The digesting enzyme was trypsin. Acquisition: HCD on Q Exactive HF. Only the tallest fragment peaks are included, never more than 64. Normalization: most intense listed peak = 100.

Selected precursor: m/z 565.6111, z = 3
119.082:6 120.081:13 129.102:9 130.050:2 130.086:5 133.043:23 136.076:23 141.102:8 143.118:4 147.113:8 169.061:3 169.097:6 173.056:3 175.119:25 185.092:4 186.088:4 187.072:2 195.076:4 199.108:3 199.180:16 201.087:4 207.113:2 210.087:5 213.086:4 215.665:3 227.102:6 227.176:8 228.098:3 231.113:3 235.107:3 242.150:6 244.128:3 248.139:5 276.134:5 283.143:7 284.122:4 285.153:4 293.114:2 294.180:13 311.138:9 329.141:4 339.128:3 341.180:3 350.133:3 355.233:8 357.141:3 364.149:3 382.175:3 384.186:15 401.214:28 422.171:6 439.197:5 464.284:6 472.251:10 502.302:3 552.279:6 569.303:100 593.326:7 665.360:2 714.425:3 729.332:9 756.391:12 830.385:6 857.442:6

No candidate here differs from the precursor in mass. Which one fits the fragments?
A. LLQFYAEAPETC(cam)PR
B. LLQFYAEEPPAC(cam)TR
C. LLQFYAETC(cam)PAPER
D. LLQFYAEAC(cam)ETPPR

C, i.e. LLQFYAETC(cam)PAPER. Looking at matched b and y ions, we get 6 for A, 6 for B, 11 for C and 6 for D.

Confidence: secure
Annotation: 175.119 (y1) | 401.214 (y3) | 472.251 (y4) | 569.303 (y5) | 285.153 (y5^2) | 729.332 (y6) | 830.385 (y7) | 227.176 (b2) | 355.233 (b3) | 502.302 (b4) | 665.360 (b5) | 384.186 (y3-17) | 552.279 (y5-17) | 199.180 (a2) | 141.102 (internal-PA-28) | 169.097 (internal-PA) | 199.108 (internal-PE-28) | 201.087 (internal-AE) | 207.113 (internal-YA-28) | 227.102 (internal-PE) | 235.107 (internal-YA) | 242.150 (internal-LQ) | 248.139 (internal-QF-28) | 276.134 (internal-QF) | 283.143 (internal-FY-28) | 311.138 (internal-FY) | 364.149 (internal-YAE) | 382.175 (internal-FYA) | 439.197 (internal-QFY) | 120.081 (immonium F) | 133.043 (immonium C(cam)) | 136.076 (immonium Y)